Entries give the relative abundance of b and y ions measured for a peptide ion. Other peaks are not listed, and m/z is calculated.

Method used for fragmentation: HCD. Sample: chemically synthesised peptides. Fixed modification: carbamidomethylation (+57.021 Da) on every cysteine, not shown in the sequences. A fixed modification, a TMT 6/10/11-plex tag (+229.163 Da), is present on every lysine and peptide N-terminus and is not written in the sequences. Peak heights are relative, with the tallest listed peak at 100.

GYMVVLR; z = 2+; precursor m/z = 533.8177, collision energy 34
175.119 100 y_1
287.192 8 b_1
288.203 5 y_2
387.271 3 y_3
450.255 10 b_2
486.340 4 y_4
581.295 28 b_3
617.380 5 y_5
680.364 49 b_4
779.432 48 b_5
780.444 20 y_6
892.516 15 b_6

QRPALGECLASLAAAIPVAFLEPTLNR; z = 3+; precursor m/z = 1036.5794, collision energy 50
120.081 19 imm. F
175.119 26 y_1
289.162 5 y_2
341.714 3 b_4²⁺
358.229 16 b_1
398.256 3 b_5²⁺
402.246 4 y_3
426.766 7 b_6²⁺
491.288 41 b_7²⁺
503.294 3 y_4
514.330 12 b_2
571.303 100 b_8²⁺
600.346 41 y_5
611.383 1 b_3
627.845 55 b_9²⁺
628.854 5 y_11²⁺
663.364 50 b_10²⁺
682.420 3 b_4
706.880 30 b_11²⁺
729.389 4 y_6
763.422 3 b_12²⁺
795.504 3 b_5
798.940 2 b_13²⁺
842.473 4 y_7
852.525 5 b_6
981.568 22 b_7
989.541 4 y_8
1060.579 6 y_9
1141.599 14 b_8
1159.647 2 y_10
1213.659 2 y_23²⁺
1254.683 4 b_9
1256.700 12 y_11
1297.704 8 y_25²⁺
1325.720 4 b_10
1412.752 5 b_11

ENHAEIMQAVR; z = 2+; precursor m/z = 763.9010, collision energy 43
175.119 55 y_1
274.187 31 y_2
345.224 9 y_3
359.213 27 b_1
405.701 100 b_5²⁺
462.243 24 b_6²⁺
473.256 25 b_2
527.763 3 b_7²⁺
591.792 4 b_8²⁺
604.324 8 y_5
610.315 25 b_3
681.352 16 b_4
717.408 17 y_6
810.394 27 b_5
846.450 9 y_7
917.487 20 y_8
923.478 11 b_6
1054.546 17 y_9
1168.589 10 y_10

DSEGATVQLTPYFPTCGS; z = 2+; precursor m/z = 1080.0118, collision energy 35
323.102 46 y_3
345.197 14 b_1
424.150 13 y_4
521.202 100 y_5
561.272 15 b_3
618.293 9 b_4
668.271 37 y_6
689.330 20 b_5
790.378 37 b_6
889.446 45 b_7
928.387 13 y_8
1017.505 66 b_8
1130.589 48 b_9
1231.637 39 b_10

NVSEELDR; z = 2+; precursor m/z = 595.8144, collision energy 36
175.119 100 y_1
290.146 4 y_2
344.213 27 b_1
403.230 20 y_3
443.282 20 b_2
530.314 14 b_3
532.273 16 y_4
659.356 32 b_4
661.315 3 y_5
748.347 16 y_6
788.399 51 b_5
847.416 12 y_7
901.483 13 b_6
1016.510 48 b_7